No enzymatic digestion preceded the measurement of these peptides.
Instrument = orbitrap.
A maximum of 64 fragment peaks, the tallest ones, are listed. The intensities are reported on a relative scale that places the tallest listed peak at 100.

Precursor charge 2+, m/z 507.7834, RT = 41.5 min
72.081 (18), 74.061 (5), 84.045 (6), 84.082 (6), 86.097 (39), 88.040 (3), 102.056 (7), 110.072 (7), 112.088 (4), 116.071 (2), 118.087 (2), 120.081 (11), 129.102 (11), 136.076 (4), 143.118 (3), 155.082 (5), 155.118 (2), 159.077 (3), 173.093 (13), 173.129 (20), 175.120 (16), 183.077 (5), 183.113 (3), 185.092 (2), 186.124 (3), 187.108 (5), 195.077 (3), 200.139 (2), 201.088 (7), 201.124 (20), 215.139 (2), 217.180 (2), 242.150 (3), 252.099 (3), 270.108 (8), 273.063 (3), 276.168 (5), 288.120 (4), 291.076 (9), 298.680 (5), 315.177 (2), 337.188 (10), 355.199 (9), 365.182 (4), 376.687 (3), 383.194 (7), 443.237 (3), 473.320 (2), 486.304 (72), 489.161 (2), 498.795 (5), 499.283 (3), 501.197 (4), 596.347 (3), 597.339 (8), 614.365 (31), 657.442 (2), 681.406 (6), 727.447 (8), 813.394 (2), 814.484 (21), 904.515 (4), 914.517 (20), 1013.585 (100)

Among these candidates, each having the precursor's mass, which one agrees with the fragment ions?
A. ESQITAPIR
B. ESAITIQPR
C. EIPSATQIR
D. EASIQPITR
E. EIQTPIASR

Select D (EASIQPITR).

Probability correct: 99%
Ion assignments:
74.061 → Imm-T
84.045 → Imm-E-H2O
86.097 → Imm-L/I
102.056 → a1
112.088 → Imm-R-NH3
159.077 → internal AS
173.093 → a2
173.129 → internal SI-CO
175.120 → y1
183.077 → b2-H2O
183.113 → internal SI-H2O
201.088 → b2
201.124 → internal SI
215.139 → internal IT
242.150 → internal IQ
270.108 → b3-H2O
276.168 → y2
288.120 → b3
298.680 → y5-H2O²⁺
383.194 → b4-H2O
486.304 → y4
596.347 → y5-H2O
597.339 → y5-NH3
614.365 → y5
727.447 → y6
814.484 → y7